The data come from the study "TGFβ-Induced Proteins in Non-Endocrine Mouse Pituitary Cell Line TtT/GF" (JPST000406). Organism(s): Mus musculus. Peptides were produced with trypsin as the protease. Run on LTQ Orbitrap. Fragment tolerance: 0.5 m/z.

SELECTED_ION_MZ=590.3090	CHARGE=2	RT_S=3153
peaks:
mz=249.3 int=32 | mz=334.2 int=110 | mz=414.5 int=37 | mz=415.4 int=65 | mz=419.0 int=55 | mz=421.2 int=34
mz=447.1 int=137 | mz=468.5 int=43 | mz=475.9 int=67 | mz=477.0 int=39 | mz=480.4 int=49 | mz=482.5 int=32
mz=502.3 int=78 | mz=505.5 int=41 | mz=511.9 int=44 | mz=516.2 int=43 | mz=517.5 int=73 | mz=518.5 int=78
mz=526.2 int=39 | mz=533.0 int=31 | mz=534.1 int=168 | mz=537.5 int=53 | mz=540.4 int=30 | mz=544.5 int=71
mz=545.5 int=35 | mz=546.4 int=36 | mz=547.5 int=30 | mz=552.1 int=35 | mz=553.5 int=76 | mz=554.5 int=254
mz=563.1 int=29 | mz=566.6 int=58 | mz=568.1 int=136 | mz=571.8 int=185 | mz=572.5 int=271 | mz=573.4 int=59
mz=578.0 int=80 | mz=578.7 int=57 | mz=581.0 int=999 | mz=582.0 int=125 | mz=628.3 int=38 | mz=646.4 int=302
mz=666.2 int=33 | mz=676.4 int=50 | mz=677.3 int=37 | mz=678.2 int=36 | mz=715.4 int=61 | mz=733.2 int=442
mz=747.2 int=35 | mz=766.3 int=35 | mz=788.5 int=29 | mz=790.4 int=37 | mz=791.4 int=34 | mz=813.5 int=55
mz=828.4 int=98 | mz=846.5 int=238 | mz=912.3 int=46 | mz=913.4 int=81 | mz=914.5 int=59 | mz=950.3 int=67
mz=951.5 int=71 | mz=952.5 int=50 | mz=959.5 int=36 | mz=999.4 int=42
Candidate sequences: {"GYLISGSSYAR[Label:13C(6)]": "99%"}
Modifications: a heavy SILAC label on R11 | Theoretical neutral mass: 1178.6027 Da | Precursor mass error: +0.6 ppm | Explained intensity: 47% | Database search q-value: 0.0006 | From protein: Cullin-associated NEDD8-dissociated protein 1 (Cand1, Q6ZQ38) | Protein's organism: Mus musculus | Observed mass: 1178.603 Da | Order taken from the database: G1-L3, G6-S7, Y9-A10
Identified fragments: 334.2 (b3), 415.4 (y3), 447.1 (b4), 502.3 (y4), 534.1 (b5), 581.0 (p-H2O(2+)), 628.3 (y6-H2O), 646.4 (y6), 715.4 (y7-H2O), 733.2 (y7), 828.4 (y8-H2O), 846.5 (y8), 999.4 (b10)